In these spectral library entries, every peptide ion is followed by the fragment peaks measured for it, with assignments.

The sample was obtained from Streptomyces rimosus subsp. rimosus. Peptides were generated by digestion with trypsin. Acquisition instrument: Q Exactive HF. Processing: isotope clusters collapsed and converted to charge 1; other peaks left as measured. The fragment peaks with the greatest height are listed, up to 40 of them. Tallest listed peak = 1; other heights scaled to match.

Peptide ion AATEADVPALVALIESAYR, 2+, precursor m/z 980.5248
175.1195[0.02] y1
226.1191[0.03] b3-H2O
231.0980[0.04] TE internal
244.1298[0.02] b3
284.1245[0.02] ATE-H2O internal
286.1402[0.02] ADV internal
302.1353[0.03] ATE internal
316.1150[0.02] EAD internal
355.1617[0.04] b4-H2O
357.1776[0.02]
373.1726[0.03] b4
417.1625[0.05] TEAD internal
426.1985[0.02] b5-H2O
427.2170[0.02]
444.2094[0.02] b5
470.1841[0.02]
488.1954[0.02]
496.2547[0.04] y4
523.2164[0.02]
541.2265[0.06] b6-H2O
556.3489[0.02]
559.2363[0.08] b6
569.2578[0.03]
587.2689[0.02]
613.2826[0.02]
625.2954[0.03] y5
640.2943[0.04] b7-H2O
658.3045[0.03] b7
738.3802[0.03] y6
768.4255[0.02]
810.9531[0.04]
851.4637[0.03] y7
922.5009[0.07] y8
1021.5697[0.05] y9
1134.6559[0.03] y10
1205.6938[0.03] y11
1302.7462[1.00] y12
1401.8148[0.07] y13
1516.8409[0.10] y14
1587.8774[0.06] y15
Certainty: 99%

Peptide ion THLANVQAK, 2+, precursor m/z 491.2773
70.0660[0.46]
72.0817[0.32] V immonium
74.0609[0.22] a1
84.0452[0.12] Q-NH3 immonium
84.0816[0.26] K-NH3 immonium
86.0973[0.41] L/I immonium
101.0715[0.16] Q immonium
110.0719[0.84] H immonium
112.0873[0.10]
129.1027[0.26] y1-H2O
130.0868[0.13] y1-NH3
147.1134[0.22] y1
166.0616[0.17]
167.0935[0.21]
173.1289[0.20]
175.1195[0.38]
191.0831[0.16]
195.0883[0.33]
211.1202[0.12] a2
218.1506[0.18] y2
221.1044[0.07] b2-H2O
222.0880[0.20]
239.1145[1.00] b2
251.1513[0.08] HL internal
299.1741[0.09] LAN internal
329.1854[0.10] y3-NH3
346.2108[0.11] y3
352.1995[0.25] b3
432.7485[0.16]
458.7471[0.07]
464.2644[0.07]
531.2921[0.07]
537.2870[0.10] b5
602.3295[0.11]
630.3625[0.35] y6
636.3527[0.09] b6
689.3566[0.21]
743.4427[0.49] y7
755.3996[0.16]
880.5059[0.34] y8
Certainty: 99%

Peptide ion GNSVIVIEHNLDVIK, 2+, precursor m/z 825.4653
120.0815[0.09]
129.1030[0.14] y1-H2O
130.0868[0.07] y1-NH3
136.0763[0.05]
147.1133[0.16] y1
172.0721[0.10] b2
175.1196[0.13]
185.1658[0.07] VI-CO internal
213.1602[0.06] VI internal
241.0940[0.22] b3-H2O
259.1048[0.25] b3
260.1976[0.09] y2
272.1727[0.31]
295.1403[0.06]
312.1676[0.07]
313.1518[0.07]
322.1520[0.07]
340.1627[0.26] b4-H2O
358.1732[0.15] b4
453.2489[0.06] b5-H2O
454.2326[0.05] b5-NH3
471.2635[0.05]
498.2699[1.00]
613.2972[0.15]
690.3433[0.05]
692.3763[0.05]
701.4236[0.07] y6
708.3347[0.08]
821.4147[0.18]
838.4860[0.18] y7
920.4905[0.11]
934.5000[0.10]
949.5133[0.05] b9
967.5268[0.22] y8
1033.5718[0.12]
1080.6085[0.36] y9
1179.6863[0.36] y10
1183.5688[0.08]
1291.6622[0.07] b12
1292.7622[0.32] y11
Certainty: 99%

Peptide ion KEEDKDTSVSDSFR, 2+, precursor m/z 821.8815
129.1027[0.08]
175.1194[0.04] y1
191.0877[0.05]
240.1353[0.04] b2-H2O
244.1290[0.01] DK internal
387.1872[0.02] b3
409.2212[0.09] y3
470.1958[0.01]
502.2159[0.06] b4
571.2809[0.02] y10 2+
611.2799[0.05] y5
630.3113[0.04] b5
684.3089[0.02] y12-H2O 2+
693.3204[0.02] y12 2+
710.3427[0.02] y6
727.3286[0.02] b6-H2O
745.3358[0.02] b6
748.8314[0.02] y13-H2O 2+
757.2908[0.02]
757.4096[0.01]
757.8315[0.04] y13 2+
797.3776[0.05] y7
804.3719[0.03]
812.8758[0.06] parent-H2O 2+
898.4291[0.15] y8
1013.4575[0.14] y9
1141.5566[0.07] y10
1234.5316[0.02] b11
1256.5741[0.04] y11
1367.5844[0.01] y12-H2O
1385.6299[0.05] y12
1386.6154[0.02]
1514.6497[0.04] y13
1625.7319[0.11]
1642.7574[1.00] parent
Certainty: 99%

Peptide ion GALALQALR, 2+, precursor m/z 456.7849
70.0661[0.18]
72.0818[0.16]
84.0454[0.03] Q-NH3 immonium
84.0817[0.06]
86.0974[1.00] L/I immonium
101.0718[0.09] a2
102.0559[0.03]
110.0721[0.09]
120.0814[0.06]
129.0666[0.05] b2
129.1030[0.11]
130.0657[0.11]
136.0763[0.06]
141.1026[0.02]
143.1184[0.08]
147.1133[0.03]
157.1342[0.08] AL-CO internal
158.0931[0.03] y1-NH3
169.0980[0.03]
170.0607[0.02]
171.1136[0.06]
175.1197[0.15] y1
185.1290[0.08] AL internal
197.1293[0.06]
242.1508[0.17] b3
268.1665[0.04]
285.1948[0.02] a4
288.2041[0.03] y2
313.1884[0.08] b4
359.2412[0.06] y3
401.2163[0.02]
460.2912[0.03]
487.3014[0.15] y4
531.3298[0.04]
557.3061[0.03]
600.3854[0.25] y5
628.3797[0.24]
671.4217[0.31] y6
750.4048[0.02]
784.5059[0.05] y7
Certainty: 99%